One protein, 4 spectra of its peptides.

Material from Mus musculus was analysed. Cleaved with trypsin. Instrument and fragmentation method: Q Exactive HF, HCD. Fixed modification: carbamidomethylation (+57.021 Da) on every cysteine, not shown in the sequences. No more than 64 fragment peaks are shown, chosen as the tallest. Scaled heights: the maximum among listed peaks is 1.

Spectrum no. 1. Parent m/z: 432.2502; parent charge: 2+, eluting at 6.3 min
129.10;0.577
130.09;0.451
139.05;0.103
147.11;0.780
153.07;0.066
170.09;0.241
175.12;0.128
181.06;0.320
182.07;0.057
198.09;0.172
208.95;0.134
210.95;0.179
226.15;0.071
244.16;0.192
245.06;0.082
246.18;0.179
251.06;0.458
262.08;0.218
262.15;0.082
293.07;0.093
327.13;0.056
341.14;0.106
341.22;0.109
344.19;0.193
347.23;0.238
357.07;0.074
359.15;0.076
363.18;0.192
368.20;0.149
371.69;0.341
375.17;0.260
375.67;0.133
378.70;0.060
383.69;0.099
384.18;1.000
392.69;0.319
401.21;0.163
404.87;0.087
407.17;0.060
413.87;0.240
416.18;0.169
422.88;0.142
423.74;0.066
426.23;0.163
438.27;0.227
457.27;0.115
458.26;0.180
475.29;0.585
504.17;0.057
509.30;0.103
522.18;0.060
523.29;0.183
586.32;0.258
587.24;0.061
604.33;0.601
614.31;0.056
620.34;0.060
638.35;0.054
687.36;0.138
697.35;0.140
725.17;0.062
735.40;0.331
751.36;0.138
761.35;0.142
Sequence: KPEAPPPK
Match confidence: 0.99
Assigned peaks:
147.11  y1 +K
244.16  y2 +P
341.22  y3 +P
438.27  y4 +P
509.30  y5 +A
638.35  y6 +E
735.40  y7 +P
368.20  y7++
226.15  b2 +KP
426.23  b4 +EA
523.29  b5 +P
262.15  b5++
620.34  b6 +P
129.10  y1-H2O
130.09  y1-NH3
423.74  precursor-NH3++
Likely also present: NM(ox)EQTVK (2+), giving y2 246.18, b2 262.08, y3 347.23, y4 475.29, y5 604.33, y6 751.36

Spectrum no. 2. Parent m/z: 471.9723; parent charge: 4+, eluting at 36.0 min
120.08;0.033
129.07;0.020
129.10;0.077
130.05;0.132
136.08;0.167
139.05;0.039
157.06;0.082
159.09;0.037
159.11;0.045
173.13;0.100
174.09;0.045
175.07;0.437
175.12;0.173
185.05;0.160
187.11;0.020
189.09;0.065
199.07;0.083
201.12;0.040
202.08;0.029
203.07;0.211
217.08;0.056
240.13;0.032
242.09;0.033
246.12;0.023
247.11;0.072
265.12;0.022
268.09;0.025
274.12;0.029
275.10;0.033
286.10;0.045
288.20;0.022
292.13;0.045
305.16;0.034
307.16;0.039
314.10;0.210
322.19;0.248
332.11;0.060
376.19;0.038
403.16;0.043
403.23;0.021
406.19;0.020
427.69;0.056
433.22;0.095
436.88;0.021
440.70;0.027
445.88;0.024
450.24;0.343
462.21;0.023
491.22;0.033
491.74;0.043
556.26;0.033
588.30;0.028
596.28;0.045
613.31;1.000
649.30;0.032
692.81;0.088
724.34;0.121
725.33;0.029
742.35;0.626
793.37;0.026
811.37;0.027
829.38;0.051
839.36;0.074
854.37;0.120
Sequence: NSVSLSWEKPEHDGGSR
Match confidence: 0.99
Assigned peaks:
175.12  y1 +R
376.19  y4 +GGS
491.22  y5 +D
854.37  y8 +PEH
427.69  y8++
491.74  y9++ +K
556.26  y10++ +E
649.30  y11++ +W
692.81  y12++ +S
462.21  y12+++
202.08  b2 +NS
588.30  b6
185.05  b2-NH3
174.09  a2
159.09  imm(W)
Likely also present: DSEYQFR (2+), giving b2 203.07, y2 322.19, b3 332.11, y3 450.24, y4 613.31, y5 742.35, y6 829.38

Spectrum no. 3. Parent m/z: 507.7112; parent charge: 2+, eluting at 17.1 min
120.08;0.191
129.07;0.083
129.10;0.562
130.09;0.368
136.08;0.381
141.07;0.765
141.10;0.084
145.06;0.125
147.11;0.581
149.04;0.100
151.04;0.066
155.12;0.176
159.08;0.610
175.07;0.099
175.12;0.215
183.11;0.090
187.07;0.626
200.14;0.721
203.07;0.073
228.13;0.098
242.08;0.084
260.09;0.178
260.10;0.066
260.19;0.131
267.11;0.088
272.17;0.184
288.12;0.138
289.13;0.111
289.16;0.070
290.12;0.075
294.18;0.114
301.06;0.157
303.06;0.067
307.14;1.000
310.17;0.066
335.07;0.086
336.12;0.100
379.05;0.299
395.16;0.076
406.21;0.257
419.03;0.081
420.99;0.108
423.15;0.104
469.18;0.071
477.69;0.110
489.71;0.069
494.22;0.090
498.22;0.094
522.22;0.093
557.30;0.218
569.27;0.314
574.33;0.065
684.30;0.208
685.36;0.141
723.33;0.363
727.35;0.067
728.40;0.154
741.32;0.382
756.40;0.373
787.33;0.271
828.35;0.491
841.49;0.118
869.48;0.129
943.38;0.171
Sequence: ADSGDYVCK
Match confidence: 0.99
Assigned peaks:
147.11  y1 +K
307.14  y2 +C
406.21  y3 +V
569.27  y4 +Y
684.30  y5 +D
741.32  y6 +G
828.35  y7 +S
943.38  y8 +D
187.07  b2 +AD
129.10  y1-H2O
130.09  y1-NH3
289.13  y2-H2O
290.12  y2-NH3
159.08  a2
145.06  int SG
175.07  int DS-CO
203.07  int DS
242.08  int DSG-H2O
260.09  int DSG
260.10  int VC
336.12  int GDY
423.15  int SGDY
136.08  imm(Y)

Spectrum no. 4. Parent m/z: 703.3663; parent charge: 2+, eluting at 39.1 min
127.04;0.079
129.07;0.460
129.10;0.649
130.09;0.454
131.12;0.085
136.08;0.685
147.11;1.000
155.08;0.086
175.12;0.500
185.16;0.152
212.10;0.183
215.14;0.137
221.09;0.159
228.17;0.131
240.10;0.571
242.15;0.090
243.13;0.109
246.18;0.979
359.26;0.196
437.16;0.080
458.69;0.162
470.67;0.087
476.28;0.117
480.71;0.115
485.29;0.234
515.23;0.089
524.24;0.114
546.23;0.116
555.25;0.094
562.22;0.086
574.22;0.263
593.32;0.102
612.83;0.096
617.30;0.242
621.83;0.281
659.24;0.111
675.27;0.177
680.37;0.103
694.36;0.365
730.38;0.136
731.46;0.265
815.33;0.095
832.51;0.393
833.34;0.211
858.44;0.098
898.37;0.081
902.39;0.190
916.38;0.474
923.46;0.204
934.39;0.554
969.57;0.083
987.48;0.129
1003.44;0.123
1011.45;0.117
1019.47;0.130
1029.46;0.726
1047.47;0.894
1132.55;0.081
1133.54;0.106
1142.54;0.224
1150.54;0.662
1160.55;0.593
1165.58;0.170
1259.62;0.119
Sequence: YGTDHTSATLIVK
Match confidence: 0.99
Assigned peaks:
147.11  y1 +K
246.18  y2 +V
359.26  y3 +I
731.46  y7
832.51  y8 +T
969.57  y9 +H
485.29  y9++
593.32  y11++ +TD
621.83  y12++ +G
221.09  b2 +YG
437.16  b4 +TD
574.22  b5 +H
675.27  b6 +T
833.34  b8 +SA
934.39  b9 +T
1047.47  b10 +L
524.24  b10++
1160.55  b11 +I
1259.62  b12 +V
129.10  y1-H2O
130.09  y1-NH3
228.17  y2-H2O
476.28  y9-H2O++
612.83  y12-H2O++
815.33  b8-H2O
916.38  b9-H2O
458.69  b9-H2O++
1029.46  b10-H2O
515.23  b10-H2O++
1142.54  b11-H2O
546.23  a5
1019.47  a10
1132.55  a11
694.36  precursor-H2O++
215.14  int TL
136.08  imm(Y)

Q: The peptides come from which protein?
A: Titin (Ttn, A2ASS6).